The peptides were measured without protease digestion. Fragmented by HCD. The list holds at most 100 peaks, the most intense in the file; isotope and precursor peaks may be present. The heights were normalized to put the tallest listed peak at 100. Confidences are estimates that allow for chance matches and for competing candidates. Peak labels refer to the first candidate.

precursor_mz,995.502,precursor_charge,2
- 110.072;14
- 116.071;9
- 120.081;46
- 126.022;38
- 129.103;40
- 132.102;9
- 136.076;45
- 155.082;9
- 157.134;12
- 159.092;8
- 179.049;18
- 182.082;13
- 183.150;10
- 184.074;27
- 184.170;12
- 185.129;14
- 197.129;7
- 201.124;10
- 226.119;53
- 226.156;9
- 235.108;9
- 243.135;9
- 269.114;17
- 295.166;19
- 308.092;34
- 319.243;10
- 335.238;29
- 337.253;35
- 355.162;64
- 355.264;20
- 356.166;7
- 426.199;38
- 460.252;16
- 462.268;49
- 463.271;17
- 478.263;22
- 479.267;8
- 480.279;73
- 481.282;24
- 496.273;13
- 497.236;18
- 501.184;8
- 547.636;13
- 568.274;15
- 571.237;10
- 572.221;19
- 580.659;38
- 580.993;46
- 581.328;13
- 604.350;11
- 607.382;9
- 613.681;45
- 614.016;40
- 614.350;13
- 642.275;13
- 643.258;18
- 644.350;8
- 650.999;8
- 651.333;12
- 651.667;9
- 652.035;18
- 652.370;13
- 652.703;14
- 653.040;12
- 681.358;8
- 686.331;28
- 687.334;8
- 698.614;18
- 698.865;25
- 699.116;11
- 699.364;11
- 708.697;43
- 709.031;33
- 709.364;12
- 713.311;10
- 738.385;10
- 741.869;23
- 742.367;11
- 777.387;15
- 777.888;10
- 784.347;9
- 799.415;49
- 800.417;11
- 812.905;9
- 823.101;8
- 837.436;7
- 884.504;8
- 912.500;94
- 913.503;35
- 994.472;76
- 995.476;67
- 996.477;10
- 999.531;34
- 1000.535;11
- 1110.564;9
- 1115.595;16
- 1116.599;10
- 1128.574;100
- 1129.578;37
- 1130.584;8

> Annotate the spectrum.
182.082 y1+ +Y, 295.166 y2+ +L, 686.331 b5+, 799.415 b6+ +L, 912.500 b7+ +L, 999.531 b8+ +S, 1128.574 b9+ +E, 741.869 b12++ +PQE, 777.387 b13++ +A, 812.905 b14++ +A, 1110.564 b9-H2O+, 884.504 a7+, 355.162 int. EPQ, 426.199 int. PQEA, 497.236 int. PQEAA, 568.274 int. PQEAAA, 136.076 imm. Y, 356.166 int. EPQ M+1, 687.334 b5+ M+1, 742.367 b12++ M+1, 777.888 b13++ M+1, 800.417 b6+ M+1, 913.503 b7+ M+1, 1000.535 b8+ M+1, 1129.578 b9+ M+1, 1130.584 b9+ M+2

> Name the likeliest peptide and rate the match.
#1 (+42.01)-MERQVLLSEPQEAAALY - firm